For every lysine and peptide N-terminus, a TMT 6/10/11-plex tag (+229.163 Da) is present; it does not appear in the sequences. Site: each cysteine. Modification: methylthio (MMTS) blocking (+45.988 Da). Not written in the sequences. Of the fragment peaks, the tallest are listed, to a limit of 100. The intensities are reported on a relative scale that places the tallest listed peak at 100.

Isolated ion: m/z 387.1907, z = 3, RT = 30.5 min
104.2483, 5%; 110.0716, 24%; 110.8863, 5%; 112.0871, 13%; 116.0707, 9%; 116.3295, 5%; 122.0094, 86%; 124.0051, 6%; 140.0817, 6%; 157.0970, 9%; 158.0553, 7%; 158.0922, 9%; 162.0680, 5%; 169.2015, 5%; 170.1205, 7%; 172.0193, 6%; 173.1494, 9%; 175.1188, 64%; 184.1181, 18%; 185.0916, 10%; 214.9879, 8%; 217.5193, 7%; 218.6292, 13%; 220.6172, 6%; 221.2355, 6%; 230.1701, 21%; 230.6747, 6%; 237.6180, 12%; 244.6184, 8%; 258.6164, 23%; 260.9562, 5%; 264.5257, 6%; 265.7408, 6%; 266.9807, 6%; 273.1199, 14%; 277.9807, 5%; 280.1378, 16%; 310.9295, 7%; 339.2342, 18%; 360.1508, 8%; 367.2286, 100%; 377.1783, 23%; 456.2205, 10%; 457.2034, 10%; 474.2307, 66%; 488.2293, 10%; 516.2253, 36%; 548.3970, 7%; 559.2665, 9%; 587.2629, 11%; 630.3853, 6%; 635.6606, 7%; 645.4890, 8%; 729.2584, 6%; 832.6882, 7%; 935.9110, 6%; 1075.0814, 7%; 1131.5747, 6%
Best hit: HCAVPSDR (confidence 0.99)
Precursor error: +2.2 ppm | Share of listed intensity explained: 61% | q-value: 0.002 | From protein: Basement membrane-specific heparan sulfate proteoglycan core protein (HSPG2, G1TN89) | Location: 3257-3264 | Protein's organism: Oryctolagus cuniculus | Specificity: one end was not made by the enzyme
Explained peaks: H immonium at 110.07, R-NH3 immonium at 112.09, internal PS-CO at 157.10, y1-NH3 at 158.09, y1 at 175.12, b1++ at 184.12, internal PS at 185.09, whole tag at 230.17, y4++ at 237.62, b2++ at 258.62, y2-NH3 at 273.12, a1 at 339.23, y3-NH3 at 360.15, b1 at 367.23, y3 at 377.18, y4-H2O at 456.22, y4-NH3 at 457.20, y4 at 474.23, a2 at 488.23, b2 at 516.23, a3 at 559.27, b3 at 587.26

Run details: Species: Oryctolagus cuniculus. Conditions of this sample: strain: New Zealand White; material: left ventricular myocardium; tmt channels: daunorubicin-treated and saline control, 3 animals each. Protease: trypsin. The mass spectrometer used was Q Exactive, with HCD as the fragmentation method.